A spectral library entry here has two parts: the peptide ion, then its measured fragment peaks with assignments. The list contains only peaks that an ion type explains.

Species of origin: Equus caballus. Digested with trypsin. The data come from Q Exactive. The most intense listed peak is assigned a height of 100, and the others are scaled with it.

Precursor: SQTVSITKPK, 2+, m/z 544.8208
[129.10] 100 y1-18
[147.11] 18 y1
[173.13] 28 int TV-28
[199.07] 19 b2-17
[201.12] 27 int TV
[212.14] 10 int TK-18
[216.10] 93 b2
[226.16] 21 y2-18
[230.15] 61 int TK
[244.17] 55 y2
[288.16] 12 int TVS
[299.14] 30 b3-18
[300.12] 10 b3-17
[302.17] 16 int SIT
[317.15] 19 b3
[372.26] 13 y3
[398.20] 11 b4-18
[401.24] 12 int TVSI
[473.31] 11 y4
[586.39] 10 y5
[673.43] 27 y6
[772.49] 16 y7
[873.54] 25 y8
Match confidence: 0.99

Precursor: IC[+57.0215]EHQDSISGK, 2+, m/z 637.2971
[101.11] 7 imm K
[102.06] 9 imm E
[110.07] 70 imm H
[129.10] 93 y1-18
[130.09] 47 y1-17
[133.04] 13 imm C(cam)
[147.11] 57 y1
[183.11] 10 int SI-18
[186.12] 24 y2-18
[187.11] 7 y2-17
[201.12] 6 int SI
[204.13] 77 y2
[246.13] 11 a2
[249.10] 16 int EH-18
[262.09] 9 int C[+57.0215]E-28
[266.13] 16 int HQ
[267.11] 19 int EH
[273.16] 7 y3-18
[274.12] 22 b2
[290.08] 12 int C[+57.0215]E
[291.17] 100 y3
[381.15] 12 int HQD
[395.17] 6 int EHQ
[403.16] 6 b3
[427.14] 12 int C[+57.0215]EH
[436.22] 23 y8^2+
[468.18] 7 int HQDS
[491.28] 15 y5
[491.73] 7 y9-18^2+
[512.23] 14 a4
[540.22] 12 b4
[555.20] 7 int C[+57.0215]EHQ
[571.75] 7 y10-18^2+
[572.24] 11 y10-17^2+
[580.75] 26 y10^2+
[606.31] 18 y6
[668.28] 13 b5
[716.36] 6 y7-18
[717.34] 15 y7-17
[734.37] 22 y7
[783.31] 13 b6
[852.33] 21 b7-18
[870.34] 24 b7
[871.43] 24 y8
[965.41] 8 b8-18
[982.46] 6 y9-18
[1000.47] 18 y9
[1160.50] 6 y10
Match confidence: 0.99

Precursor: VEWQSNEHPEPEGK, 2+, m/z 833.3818
[110.07] 11 imm H
[129.10] 14 y1-18
[130.09] 4 y1-17
[147.11] 8 y1
[159.09] 100 imm W
[186.12] 6 y2-18
[199.11] 4 int PE-28
[201.12] 23 a2
[204.13] 30 y2
[227.10] 12 int PE
[229.12] 18 b2
[315.15] 16 int WQ
[315.17] 5 y3-18
[333.18] 7 y3
[430.23] 52 y4
[656.33] 37 y6
[793.38] 6 y7
[1123.51] 19 y10
[1234.53] 7 y11-17
Match confidence: 0.99